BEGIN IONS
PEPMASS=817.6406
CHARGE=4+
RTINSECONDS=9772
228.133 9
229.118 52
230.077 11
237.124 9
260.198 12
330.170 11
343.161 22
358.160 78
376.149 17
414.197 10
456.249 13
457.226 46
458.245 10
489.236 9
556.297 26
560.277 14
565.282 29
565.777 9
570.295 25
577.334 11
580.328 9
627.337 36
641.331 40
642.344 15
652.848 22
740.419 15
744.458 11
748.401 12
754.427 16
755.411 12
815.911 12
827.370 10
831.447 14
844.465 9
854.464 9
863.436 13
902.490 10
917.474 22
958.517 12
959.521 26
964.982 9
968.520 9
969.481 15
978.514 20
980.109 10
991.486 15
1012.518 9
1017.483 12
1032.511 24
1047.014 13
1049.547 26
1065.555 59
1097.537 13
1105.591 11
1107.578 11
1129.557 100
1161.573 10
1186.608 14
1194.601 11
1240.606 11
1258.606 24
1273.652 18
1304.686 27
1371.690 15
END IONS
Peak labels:
831.447	y7
863.436	y15-NH3++
964.982	y17++
978.514	y8
1032.511	y9-NH3
1049.547	y9
1186.608	y10
1273.652	y11
Best hit: AFIC[+57.0215]M[+15.9949]DHAITYGELDQLSHAFAAWLQSR
Reliability: uncertain
Could also be: none in contention
Measured neutral mass: 3266.533 Da
Likely also present: DIEVVAINDLLEPDYLAYM[+15.9949]LK, 3+, precursor 818.43. Ions: b2 229.118, y2 260.198, b3 358.160, b4 457.226, b5 556.297, y4 570.295, b6 627.337, y5 641.331, b7 740.419, b8 854.464, y7 917.474, b9 969.481, y9 1129.557, y10 1258.606, y11 1371.690

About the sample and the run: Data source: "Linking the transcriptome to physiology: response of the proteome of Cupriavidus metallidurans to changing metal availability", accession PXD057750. Sample source (organism): Cupriavidus metallidurans CH34. Conditions of this sample: medium: Tris-buffered mineral salt medium with sodium gluconate. The proteins were cleaved with trypsin. The measurements used Orbitrap Exploris 480 as the mass spectrometer and HCD for fragmentation.